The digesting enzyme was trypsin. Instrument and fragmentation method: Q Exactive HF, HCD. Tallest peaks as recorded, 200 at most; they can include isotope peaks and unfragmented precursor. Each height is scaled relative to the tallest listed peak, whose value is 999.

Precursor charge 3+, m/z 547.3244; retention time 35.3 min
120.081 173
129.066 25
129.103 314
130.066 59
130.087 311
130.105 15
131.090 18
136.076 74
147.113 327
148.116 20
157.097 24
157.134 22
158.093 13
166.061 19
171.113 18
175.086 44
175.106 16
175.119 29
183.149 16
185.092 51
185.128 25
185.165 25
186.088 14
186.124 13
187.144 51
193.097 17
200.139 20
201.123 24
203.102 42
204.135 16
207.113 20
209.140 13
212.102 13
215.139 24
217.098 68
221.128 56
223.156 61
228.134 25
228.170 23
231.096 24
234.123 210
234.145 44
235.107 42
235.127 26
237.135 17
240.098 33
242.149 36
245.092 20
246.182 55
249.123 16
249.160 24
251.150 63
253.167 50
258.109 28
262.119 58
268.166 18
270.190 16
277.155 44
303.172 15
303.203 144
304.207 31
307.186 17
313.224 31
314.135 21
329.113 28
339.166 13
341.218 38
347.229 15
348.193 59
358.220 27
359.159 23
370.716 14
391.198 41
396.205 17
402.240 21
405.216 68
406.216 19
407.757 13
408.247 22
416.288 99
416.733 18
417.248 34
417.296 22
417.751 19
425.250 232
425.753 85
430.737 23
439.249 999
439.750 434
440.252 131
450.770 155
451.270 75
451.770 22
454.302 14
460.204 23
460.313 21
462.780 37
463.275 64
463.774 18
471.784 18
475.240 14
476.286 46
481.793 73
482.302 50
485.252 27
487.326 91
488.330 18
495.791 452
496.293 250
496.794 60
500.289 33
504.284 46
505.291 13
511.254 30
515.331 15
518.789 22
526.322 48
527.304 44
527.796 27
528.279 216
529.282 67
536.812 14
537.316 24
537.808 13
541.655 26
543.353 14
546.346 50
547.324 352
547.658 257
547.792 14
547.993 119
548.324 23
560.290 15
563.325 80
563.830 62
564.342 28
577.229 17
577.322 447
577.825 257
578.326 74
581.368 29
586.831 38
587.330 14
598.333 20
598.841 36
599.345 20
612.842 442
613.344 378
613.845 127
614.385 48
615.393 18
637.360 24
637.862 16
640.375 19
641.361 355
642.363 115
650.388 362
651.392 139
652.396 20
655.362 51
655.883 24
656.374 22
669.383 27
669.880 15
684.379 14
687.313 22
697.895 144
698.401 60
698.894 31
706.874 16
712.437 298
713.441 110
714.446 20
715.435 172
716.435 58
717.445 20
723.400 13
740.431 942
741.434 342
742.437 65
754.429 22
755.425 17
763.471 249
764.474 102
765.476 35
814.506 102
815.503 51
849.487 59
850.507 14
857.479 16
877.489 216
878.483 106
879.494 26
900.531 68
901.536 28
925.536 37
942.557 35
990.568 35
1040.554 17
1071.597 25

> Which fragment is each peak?
y_1 +K (147.113) | y_2 +V (246.182) | y_3 +G (303.203) | y_4 +I (416.288) | y_5 +A (487.326) | y_6 +Y (650.388) | y_7 +I (763.471) | y_8 +H (900.531) | y_8 2+ (450.770) | b_2 +LR (270.190) | b_4 +EE (528.279) | b_5 +L (641.361) | b_6 +V (740.431) | b_6 2+ (370.716) | b_7 +H (877.489) | b_7 2+ (439.249) | b_8 +I (990.568) | b_8 2+ (495.791) | b_9 2+ +Y (577.322) | b_10 2+ +A (612.842) | b_11 2+ +I (669.383) | b_12 2+ +G (697.895) | y_1-H2O (129.103) | y_1-NH3 (130.087) | y_2-H2O (228.170) | b_2-NH3 (253.167) | b_4-NH3 (511.254) | b_6-NH3 (723.400) | b_7-NH3 2+ (430.737) | a_6 (712.437) | precursor 3+ (547.324) | internal-GV (157.097) | internal-AI-CO (157.134) | internal-IG (171.113) | internal-AI (185.128) | internal-YA-CO (207.113) | internal-VH-CO (209.140) | internal-HI-CO (223.156) | internal-YA (235.107) | internal-VH (237.135) | internal-AIG (242.149) | internal-IY-CO (249.160) | internal-HI (251.150) | internal-IY (277.155) | internal-AIGV (341.218) | internal-IYA (348.193) | internal-YAIG (405.216) | internal-HIYA (485.252) | Imm-Y (136.076) | y_1-H2O isotope (130.105) | y_1-NH3 isotope (131.090) | y_1 isotope (148.116) | y_3 isotope (304.207) | internal-YAIG isotope (406.216) | y_4 isotope (417.296) | b_7 2+ isotope (439.750) | b_7 2+ 2nd isotope (440.252) | y_8 2+ isotope (451.270) | y_8 2+ 2nd isotope (451.770) | y_5 isotope (488.330) | b_8 2+ isotope (496.293) | b_8 2+ 2nd isotope (496.794) | b_4 isotope (529.282) | precursor 3+ isotope (547.658) | precursor 3+ 2nd isotope (547.993) | precursor 3+ 3rd isotope (548.324) | b_9 2+ isotope (577.825) | b_9 2+ 2nd isotope (578.326) | b_10 2+ isotope (613.344) | b_10 2+ 2nd isotope (613.845) | b_5 isotope (642.363) | y_6 isotope (651.392) | y_6 2nd isotope (652.396) | b_11 2+ isotope (669.880) | b_12 2+ isotope (698.401) | a_6 isotope (713.441) | a_6 2nd isotope (714.446) | b_6 isotope (741.434) | b_6 2nd isotope (742.437) | y_7 isotope (764.474) | y_7 2nd isotope (765.476) | y_8 isotope (901.536)

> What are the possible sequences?
LREELVHIYAIGVK, probability 99%

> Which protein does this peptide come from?
Collagen type VI alpha 6 chain (COL6A6, A0A4X1UYQ5), residues 558 to 571 (shared; other genes: 8).

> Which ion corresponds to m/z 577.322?
The ion at m/z 577.322 is b_9 2+, corresponding to the first 9 residues (LREELVHIY), charge 2+.

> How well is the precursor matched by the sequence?
Calculated m/z 547.3225 implies an error of +3.4 ppm.

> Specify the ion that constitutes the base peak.
m/z 439.249 is assigned as b_7 2+, that is, the first 7 residues (LREELVH), charge 2+.